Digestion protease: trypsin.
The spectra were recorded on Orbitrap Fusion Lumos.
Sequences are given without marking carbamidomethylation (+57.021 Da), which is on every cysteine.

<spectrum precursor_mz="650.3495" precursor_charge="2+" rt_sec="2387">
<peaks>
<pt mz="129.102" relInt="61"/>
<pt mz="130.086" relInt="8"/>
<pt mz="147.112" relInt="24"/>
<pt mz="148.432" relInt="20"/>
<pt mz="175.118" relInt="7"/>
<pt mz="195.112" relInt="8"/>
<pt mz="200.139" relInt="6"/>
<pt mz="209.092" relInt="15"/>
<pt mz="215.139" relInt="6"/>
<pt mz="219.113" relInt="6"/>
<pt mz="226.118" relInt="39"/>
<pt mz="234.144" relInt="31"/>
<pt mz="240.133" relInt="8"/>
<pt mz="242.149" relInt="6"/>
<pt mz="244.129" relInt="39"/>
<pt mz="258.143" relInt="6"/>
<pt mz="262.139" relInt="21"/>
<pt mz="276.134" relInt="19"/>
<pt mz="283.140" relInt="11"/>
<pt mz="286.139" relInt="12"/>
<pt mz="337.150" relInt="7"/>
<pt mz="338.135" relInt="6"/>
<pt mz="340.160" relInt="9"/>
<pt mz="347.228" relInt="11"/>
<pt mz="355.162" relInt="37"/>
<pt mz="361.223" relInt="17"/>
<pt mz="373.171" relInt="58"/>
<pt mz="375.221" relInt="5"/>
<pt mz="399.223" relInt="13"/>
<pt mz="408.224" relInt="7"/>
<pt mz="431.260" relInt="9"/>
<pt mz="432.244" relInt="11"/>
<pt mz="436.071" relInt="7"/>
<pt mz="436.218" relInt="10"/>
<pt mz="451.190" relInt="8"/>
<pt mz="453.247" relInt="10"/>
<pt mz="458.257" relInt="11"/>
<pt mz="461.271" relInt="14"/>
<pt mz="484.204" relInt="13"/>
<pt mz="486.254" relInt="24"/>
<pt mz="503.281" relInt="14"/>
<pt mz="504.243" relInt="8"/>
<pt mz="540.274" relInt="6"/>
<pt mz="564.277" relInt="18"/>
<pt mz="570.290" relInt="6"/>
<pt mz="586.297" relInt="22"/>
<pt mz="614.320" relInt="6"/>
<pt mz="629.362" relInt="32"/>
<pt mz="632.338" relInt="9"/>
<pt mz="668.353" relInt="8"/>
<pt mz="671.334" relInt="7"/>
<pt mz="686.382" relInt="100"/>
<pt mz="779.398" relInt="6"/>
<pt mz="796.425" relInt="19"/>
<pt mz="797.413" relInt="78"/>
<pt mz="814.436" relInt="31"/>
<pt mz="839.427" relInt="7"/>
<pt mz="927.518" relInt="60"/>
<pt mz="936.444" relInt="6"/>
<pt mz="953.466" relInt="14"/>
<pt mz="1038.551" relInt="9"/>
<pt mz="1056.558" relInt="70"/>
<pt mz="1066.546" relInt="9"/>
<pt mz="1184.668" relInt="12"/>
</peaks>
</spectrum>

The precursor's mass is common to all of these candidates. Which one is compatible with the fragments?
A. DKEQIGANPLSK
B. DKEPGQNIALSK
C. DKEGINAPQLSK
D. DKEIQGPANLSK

D fits best.

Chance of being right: 99%
Marked peaks:
y1-H2O	129.102
y1-NH3	130.086
y1	147.112
b2-H2O	226.118
y2	234.144
int. KE-H2O	240.133
int. IQ	242.149
b2	244.129
int. KE	258.143
int. QGP	283.140
int. GPAN	340.160
y3	347.228
b3-H2O	355.162
b3	373.171
a4	458.257
y4	461.271
b4	486.254
b5	614.320
y6	629.362
b6	671.334
y7	686.382
y8-H2O	796.425
y8-NH3	797.413
y8	814.436
b8	839.427
y9	927.518
b9-NH3	936.444
b9	953.466
y10-H2O	1038.551
y10	1056.558
b10	1066.546
y11	1184.668